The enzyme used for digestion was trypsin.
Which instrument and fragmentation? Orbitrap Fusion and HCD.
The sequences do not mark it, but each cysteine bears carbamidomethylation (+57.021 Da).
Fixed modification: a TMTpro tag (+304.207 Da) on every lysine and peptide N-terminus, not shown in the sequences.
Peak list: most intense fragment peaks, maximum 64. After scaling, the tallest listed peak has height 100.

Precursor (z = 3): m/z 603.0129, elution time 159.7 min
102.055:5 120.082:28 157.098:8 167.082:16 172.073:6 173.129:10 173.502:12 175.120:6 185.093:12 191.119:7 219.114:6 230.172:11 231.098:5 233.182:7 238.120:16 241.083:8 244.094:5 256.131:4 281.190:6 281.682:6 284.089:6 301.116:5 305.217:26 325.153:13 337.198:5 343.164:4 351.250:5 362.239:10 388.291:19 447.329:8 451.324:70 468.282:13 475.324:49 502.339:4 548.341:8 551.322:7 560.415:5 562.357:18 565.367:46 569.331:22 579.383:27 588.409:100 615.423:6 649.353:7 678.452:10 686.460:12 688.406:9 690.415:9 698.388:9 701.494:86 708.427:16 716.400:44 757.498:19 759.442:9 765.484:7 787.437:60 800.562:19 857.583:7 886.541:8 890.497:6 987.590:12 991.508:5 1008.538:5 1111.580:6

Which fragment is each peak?
451.324 (y_1); 565.367 (y_2); 678.452 (y_3); 765.484 (y_4); 468.282 (b_1); 569.331 (b_2); 716.400 (b_3); 787.437 (b_4); 548.341 (y_2-NH3); 551.322 (b_2-H2O); 698.388 (b_3-H2O); 1111.580 (b_8-H2O); 688.406 (a_3); 759.442 (a_4); 238.120 (internal APS-H2O); 256.131 (internal APS); 343.164 (internal PSAS); 120.082 (imm(F)); 305.217 (cleaved tag)

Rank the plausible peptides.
{"YTFAPSASLNK": 0.99}
Probably mixed in: GIILVGNEEQK (3+), giving 475.324 (b_2); 579.383 (y_2); 588.409 (b_3); 701.494 (b_4); 708.427 (y_3); 800.562 (b_5); 857.583 (b_6); 1008.538 (y_6)